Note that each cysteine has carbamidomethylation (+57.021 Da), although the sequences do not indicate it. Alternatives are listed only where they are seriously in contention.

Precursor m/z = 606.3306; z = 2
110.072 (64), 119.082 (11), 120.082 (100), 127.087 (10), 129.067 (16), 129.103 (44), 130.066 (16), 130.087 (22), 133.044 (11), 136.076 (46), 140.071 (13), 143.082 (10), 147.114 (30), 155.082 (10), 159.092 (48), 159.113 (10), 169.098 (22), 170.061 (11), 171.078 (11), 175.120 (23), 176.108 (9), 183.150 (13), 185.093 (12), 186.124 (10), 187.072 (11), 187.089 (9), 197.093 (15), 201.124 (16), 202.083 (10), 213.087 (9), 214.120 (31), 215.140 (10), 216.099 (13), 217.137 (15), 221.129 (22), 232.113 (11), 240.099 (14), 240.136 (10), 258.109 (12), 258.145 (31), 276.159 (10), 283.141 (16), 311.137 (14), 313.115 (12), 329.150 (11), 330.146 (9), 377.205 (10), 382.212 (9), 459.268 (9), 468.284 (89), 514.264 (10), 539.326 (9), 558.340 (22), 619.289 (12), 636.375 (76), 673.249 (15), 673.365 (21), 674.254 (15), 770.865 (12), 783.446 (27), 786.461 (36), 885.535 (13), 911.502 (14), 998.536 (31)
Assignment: VNSGAFPAPIE[Dehydrated]K 0.90
Monoisotopic mass: 1210.6346 Da; Precursor error: +9.9 ppm; Share of listed intensity explained: 43%; Cleavages seen: 8 of 11; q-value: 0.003; Observed mass: 1210.647 Da; Order not shown by the fragments: V1-N2, G4-A5, P9-I10
Interpreted peaks: 120.082 F immonium | 468.284 y4 | 636.375 y6 | 129.103 y1-H2O | 258.145 y2 | 214.120 b2 | 998.536 y10 | 147.114 y1 | 783.446 y7 | 130.087 y1-NH3 | 283.141 b3-H2O | 197.093 b2-NH3 | 911.502 y9 | 216.099 int SGA | 186.124 a2 | 240.136 y2-H2O | 539.326 y5

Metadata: In terms of species, the sample is from Homo sapiens. The digestion used trypsin. The instrument was Q Exactive, and the fragmentation method was HCD.